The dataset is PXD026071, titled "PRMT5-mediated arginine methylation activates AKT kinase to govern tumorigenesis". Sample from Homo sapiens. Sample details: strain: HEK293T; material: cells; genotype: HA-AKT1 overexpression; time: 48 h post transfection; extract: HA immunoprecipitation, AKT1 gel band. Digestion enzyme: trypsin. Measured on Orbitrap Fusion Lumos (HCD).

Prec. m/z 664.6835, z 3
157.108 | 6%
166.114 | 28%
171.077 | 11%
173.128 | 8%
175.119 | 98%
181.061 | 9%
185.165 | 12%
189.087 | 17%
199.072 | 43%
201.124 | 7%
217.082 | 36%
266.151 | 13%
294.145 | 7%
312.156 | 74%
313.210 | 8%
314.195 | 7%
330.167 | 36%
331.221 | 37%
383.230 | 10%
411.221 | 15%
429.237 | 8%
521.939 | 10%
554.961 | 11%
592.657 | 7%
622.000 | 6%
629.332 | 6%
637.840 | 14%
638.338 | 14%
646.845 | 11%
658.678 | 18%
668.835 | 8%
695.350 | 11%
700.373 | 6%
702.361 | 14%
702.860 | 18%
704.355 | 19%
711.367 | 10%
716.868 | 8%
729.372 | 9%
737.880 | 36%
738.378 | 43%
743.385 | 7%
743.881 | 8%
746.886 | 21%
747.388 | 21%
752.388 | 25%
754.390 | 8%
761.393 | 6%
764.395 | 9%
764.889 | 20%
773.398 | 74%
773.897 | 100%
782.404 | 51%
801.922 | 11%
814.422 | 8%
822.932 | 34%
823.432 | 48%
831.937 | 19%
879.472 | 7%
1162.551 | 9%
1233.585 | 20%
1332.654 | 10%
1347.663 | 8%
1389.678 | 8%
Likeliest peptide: ESLVAAESGRKPYTGDRR
Match confidence: confident, 99%
Modifications: none
Cleavages seen: 9 of 17
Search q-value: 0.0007
Taxon: Homo sapiens
Labelled peaks:
ion	m/z
y1	175.12
y2	331.22
y2++	166.11
y11++	646.85
y12++	711.37
y13++	746.89
y14++	782.40
y15++	831.94
y15+++	554.96
y16+++	592.66
b2	217.08
b3	330.17
b4	429.24
b15++	773.90
y1-H2O	157.11
y2-H2O	313.21
y2-NH3	314.20
y5-NH3++	294.15
y11-H2O++	637.84
y11-NH3++	638.34
y12-H2O++	702.36
y12-NH3++	702.86
y13-H2O++	737.88
y13-NH3++	738.38
y14-H2O++	773.40
y15-H2O++	822.93
y15-NH3++	823.43
y16-H2O++	879.47
b2-H2O	199.07
b3-H2O	312.16
b4-H2O	411.22
b15-H2O++	764.89
a2	189.09
p-H2O+++	658.68
int SL-CO	173.13
int SL	201.12
y13++ isotope	747.39